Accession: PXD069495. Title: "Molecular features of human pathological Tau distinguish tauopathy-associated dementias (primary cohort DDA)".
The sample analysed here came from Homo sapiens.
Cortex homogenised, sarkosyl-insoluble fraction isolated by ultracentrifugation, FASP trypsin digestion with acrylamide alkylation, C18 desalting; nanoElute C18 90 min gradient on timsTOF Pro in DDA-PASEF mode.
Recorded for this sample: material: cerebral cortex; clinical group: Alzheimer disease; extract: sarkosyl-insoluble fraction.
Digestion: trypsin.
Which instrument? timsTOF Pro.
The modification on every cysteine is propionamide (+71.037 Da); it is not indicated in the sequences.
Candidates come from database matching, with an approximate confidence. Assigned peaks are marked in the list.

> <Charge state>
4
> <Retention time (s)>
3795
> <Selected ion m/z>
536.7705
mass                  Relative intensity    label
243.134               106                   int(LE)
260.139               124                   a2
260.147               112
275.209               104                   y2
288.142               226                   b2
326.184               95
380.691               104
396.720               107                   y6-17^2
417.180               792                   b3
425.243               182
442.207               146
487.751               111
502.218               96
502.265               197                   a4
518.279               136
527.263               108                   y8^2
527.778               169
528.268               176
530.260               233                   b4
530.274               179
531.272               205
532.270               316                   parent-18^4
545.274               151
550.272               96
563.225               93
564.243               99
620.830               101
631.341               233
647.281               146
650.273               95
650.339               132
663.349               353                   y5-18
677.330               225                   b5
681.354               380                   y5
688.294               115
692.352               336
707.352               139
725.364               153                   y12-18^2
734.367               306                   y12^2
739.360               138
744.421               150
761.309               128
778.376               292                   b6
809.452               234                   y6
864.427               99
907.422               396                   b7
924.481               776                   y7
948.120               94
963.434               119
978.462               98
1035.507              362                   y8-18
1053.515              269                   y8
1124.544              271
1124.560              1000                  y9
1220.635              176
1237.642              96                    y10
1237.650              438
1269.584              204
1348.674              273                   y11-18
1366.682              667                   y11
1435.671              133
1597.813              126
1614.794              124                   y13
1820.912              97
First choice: CLELFTELAEDKENYKK 0.99
Molecular formula: C95H150N22O32S | Calculated mass: 2143.0507 Da | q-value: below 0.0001 | Protein: Heat shock protein HSP 90-alpha (HSP90AA1, P07900) | Residues: 420-436 | Observed mass: 2143.053 Da | Order not fixed by the main ion series: C1-L2, E13-Y15